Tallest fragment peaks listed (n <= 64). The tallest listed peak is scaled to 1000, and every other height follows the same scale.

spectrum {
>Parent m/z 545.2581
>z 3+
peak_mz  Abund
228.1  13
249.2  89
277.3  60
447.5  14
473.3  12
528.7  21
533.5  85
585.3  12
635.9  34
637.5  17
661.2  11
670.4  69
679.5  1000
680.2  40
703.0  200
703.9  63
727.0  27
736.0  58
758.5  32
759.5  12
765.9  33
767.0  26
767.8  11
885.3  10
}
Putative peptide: YLSTLAHMEDYYK, 99%
PTMs: none | Molecular formula: C75H108N16O23S | Calculated monoisotopic mass: 1632.7494 Da | Bonds covered: 3 of 12 | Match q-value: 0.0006 | Source protein: NADH dehydrogenase [ubiquinone] 1 beta subcomplex subunit 4 (BEMITA_LOCUS3239, A0A9P0A5X0) | Protein positions: 60-72 | Observed mass: 1632.752 Da | Order taken from the database: Y1-L2, T4-L5, A6-K13
Interpreted peaks:
249.2  a2
277.3  b2
528.7  y8^2
635.9  y10^2
670.4  y11-H2O^2
679.5  y11^2
727.0  y12-H2O^2

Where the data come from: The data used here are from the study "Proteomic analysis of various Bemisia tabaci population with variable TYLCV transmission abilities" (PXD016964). The specimen is from Bemisia tabaci. Proteolytic enzyme: trypsin. The instrument in this experiment was LTQ Orbitrap Velos. Expect fragment mass errors of up to 0.5 m/z.